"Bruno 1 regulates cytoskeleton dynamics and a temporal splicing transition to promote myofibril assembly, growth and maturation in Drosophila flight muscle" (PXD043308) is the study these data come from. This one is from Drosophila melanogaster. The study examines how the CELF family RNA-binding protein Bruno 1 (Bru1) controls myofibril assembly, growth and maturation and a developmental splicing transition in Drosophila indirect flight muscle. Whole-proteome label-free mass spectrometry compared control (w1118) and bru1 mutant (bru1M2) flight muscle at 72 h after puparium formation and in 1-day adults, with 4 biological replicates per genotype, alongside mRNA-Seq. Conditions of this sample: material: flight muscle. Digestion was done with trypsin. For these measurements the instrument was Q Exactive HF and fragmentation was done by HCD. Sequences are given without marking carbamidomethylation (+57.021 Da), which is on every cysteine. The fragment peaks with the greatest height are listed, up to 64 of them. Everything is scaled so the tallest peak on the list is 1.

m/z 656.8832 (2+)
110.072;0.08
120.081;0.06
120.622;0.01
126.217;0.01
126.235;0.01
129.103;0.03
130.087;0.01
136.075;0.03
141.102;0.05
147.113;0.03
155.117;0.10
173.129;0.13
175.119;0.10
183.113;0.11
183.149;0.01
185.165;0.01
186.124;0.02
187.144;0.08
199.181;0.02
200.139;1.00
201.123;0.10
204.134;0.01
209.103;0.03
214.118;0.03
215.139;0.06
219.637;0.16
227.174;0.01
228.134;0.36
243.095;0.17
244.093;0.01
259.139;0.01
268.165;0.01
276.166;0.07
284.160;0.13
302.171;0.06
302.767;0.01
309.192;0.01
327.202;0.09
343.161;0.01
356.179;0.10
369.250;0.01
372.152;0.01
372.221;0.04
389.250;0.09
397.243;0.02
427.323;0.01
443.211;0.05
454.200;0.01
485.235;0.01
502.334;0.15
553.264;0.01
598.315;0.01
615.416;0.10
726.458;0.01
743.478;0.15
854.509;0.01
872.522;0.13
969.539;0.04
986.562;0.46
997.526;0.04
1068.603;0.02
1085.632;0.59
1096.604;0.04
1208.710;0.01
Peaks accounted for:
175.119	y1
186.124	int(VN-CO)
187.144	int(LT-CO)
199.181	int(IL-CO)
200.139	a2
214.118	int(VN)
215.139	int(LT)
227.174	int(IL)
228.134	b2
244.093	int(NE)
259.139	y2-NH3
276.166	y2
309.192	b3-H2O
327.202	b3
343.161	int(VNE)
372.152	int(NEQ)
372.221	y3-NH3
389.250	y3
485.235	int(NEQI)
502.334	y4
553.264	b5-NH3
615.416	y5
726.458	y6-NH3
743.478	y6
854.509	y7-H2O
872.522	y7
969.539	y8-NH3
986.562	y8
1068.603	y9-NH3
1085.632	y9
Interpretation: NIVNEQILLTR (confident, 99%)
Modifications: none
Chemical formula: C57H101N17O18
Intensity explained: 69%
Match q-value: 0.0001